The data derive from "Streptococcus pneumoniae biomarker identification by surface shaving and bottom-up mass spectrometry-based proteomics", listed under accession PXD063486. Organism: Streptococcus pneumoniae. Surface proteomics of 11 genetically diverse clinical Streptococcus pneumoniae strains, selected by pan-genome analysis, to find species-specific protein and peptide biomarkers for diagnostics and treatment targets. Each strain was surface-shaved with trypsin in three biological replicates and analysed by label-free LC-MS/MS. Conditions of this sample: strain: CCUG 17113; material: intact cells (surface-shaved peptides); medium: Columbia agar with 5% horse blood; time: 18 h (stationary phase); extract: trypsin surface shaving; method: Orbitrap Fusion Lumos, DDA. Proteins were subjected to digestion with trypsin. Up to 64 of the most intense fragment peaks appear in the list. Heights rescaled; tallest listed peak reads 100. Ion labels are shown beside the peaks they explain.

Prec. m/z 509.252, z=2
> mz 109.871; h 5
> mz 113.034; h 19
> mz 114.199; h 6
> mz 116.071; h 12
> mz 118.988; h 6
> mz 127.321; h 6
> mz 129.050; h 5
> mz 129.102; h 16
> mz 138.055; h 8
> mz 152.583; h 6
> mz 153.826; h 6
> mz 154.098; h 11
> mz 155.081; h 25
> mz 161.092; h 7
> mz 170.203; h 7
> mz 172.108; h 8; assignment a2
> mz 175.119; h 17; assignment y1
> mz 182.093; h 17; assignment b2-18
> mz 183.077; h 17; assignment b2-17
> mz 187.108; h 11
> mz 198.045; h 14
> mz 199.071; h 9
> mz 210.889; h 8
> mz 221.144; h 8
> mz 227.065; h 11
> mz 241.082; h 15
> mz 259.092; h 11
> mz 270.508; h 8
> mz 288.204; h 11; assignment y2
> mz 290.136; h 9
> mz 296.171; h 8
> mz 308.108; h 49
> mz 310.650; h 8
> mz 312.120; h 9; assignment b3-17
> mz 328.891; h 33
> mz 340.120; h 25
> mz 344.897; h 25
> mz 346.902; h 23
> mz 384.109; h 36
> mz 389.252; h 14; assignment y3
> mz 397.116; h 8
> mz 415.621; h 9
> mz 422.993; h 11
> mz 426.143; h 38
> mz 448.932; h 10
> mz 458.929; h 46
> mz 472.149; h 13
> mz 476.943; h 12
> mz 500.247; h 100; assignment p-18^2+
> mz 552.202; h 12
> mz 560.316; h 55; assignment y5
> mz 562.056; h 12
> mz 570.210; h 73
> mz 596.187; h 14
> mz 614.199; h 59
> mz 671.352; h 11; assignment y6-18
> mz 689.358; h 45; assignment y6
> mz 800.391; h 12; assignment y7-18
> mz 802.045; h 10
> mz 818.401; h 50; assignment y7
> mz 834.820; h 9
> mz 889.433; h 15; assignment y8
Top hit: QAEEGNTIR 0.99
Formula: C40H68N14O17
Monoisotopic mass: 1016.4887 Da
Intensity explained: 33%
Backbone bonds with an ion: 7 of 8
Precursor neutral mass: 1016.489 Da
Stretches of unproven order: G5-N6